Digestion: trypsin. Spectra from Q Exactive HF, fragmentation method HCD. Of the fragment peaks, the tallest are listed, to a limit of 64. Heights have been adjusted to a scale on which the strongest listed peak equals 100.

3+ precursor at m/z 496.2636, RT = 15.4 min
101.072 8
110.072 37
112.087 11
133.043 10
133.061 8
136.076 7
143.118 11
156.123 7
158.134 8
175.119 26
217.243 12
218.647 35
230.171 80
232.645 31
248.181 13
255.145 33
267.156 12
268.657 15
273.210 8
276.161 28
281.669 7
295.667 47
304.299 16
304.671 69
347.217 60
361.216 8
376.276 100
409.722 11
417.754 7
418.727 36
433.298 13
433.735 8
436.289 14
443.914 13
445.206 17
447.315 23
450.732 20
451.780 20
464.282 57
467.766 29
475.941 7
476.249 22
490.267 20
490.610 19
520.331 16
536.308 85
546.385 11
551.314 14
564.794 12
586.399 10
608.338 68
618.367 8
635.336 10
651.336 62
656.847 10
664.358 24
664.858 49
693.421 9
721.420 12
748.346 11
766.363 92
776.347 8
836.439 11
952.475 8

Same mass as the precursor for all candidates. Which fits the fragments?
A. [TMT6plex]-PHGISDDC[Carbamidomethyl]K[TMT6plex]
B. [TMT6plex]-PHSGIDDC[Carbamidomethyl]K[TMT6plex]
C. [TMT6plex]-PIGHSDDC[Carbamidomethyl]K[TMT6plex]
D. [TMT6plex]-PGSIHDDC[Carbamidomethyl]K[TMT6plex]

B, that is, [TMT6plex]-PHSGIDDC[Carbamidomethyl]K[TMT6plex]. Compare the matched b and y ions: 12 for A, 15 for B, 10 for C and 10 for D.

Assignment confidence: 99%
Matched peaks: {"110.072": "immonium H", "133.043": "immonium C(cam)", "230.171": "intact tag", "232.645": "b2++", "267.156": "b3-H2O++", "268.657": "y2++", "276.161": "b3++", "295.667": "b4-H2O++", "304.671": "b4++", "361.216": "b5++", "376.276": "y1", "409.722": "b6-H2O++", "418.727": "b6++", "436.289": "a2", "464.282": "b2", "536.308": "y2", "551.314": "b3", "608.338": "b4", "651.336": "y3", "693.421": "a5", "721.420": "b5", "748.346": "y4-H2O", "766.363": "y4", "836.439": "b6"}